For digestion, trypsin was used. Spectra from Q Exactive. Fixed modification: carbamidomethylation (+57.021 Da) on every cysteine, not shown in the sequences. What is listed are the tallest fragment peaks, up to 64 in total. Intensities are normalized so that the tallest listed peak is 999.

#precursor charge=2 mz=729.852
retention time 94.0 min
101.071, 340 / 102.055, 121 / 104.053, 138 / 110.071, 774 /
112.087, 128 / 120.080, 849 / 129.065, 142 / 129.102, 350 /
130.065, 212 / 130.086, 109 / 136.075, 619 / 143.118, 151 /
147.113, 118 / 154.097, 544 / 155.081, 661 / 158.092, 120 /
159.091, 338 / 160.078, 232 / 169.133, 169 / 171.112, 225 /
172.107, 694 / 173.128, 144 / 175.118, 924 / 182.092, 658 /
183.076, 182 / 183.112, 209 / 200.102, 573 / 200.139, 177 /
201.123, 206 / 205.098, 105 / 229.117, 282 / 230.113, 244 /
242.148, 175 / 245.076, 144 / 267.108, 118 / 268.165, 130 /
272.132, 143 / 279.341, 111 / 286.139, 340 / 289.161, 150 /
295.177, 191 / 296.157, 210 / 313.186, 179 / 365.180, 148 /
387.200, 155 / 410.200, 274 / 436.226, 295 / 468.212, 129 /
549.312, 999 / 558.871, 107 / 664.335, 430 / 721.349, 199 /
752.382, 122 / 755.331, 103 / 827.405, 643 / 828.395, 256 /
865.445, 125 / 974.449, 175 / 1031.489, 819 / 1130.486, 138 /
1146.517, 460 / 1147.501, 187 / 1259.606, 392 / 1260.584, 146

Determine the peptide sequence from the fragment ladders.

For the precursor at m/z 729.852 in charge state 2+, the neutral mass is 1457.689 Da.

y series, C-terminal residue first, counted from water plus a proton (19.018):
y1 175.118: +156.100 = R
y2 289.161: +114.043 = N
y3 436.226: +147.065 = F
y4 549.312: +113.086 = L/I
y5 664.335: +115.023 = D
y6 827.405: +163.070 = Y
y8 1031.489: +204.084 = maybe F + G; order not shown
y9 1146.517: +115.028 = D
y10 1259.606: +113.089 = L/I
Subtracting the last y ion from MH+: 199.09 = maybe A + Q; order not shown

b-ion ladder, read starting at the N-terminus, from a single proton (1.007):
b2 200.102: +199.095 = maybe A + Q; order not shown
b3 313.186: +113.084 = L/I

The steps fix [gap 199.095]LD[gap 204.084]YDLFNR, where a mass stands for residues that they leave open. L = Leu or Ile.

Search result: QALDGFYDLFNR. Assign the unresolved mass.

199.095: QA, 199.096 by calculation
204.084: GF, 204.090 by calculation
The whole peptide comes to 1457.694 Da, against 1457.689 measured.

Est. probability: 0.99
Fragment annotation:
* 549.312 = y4
* 175.118 = y1
* 120.080 = immonium F
* 1031.489 = y8
* 172.107 = a2
* 182.092 = b2-H2O
* 827.405 = y6
* 136.075 = immonium Y
* 200.102 = b2
* 1146.517 = y9
* 664.335 = y5
* 1259.606 = y10
* 101.071 = a1
* 286.139 = internal LDG
* 436.226 = y3
* 229.117 = internal LD
* 410.200 = b4-H2O
* 296.157 = b3-NH3
* 201.123 = internal LD-CO
* 295.177 = b3-H2O
* 183.076 = b2-NH3
* 313.186 = b3
* 289.161 = y2
* 272.132 = y2-NH3
* 112.087 = immonium R-NH3
* 158.092 = y1-NH3
* 205.098 = internal GF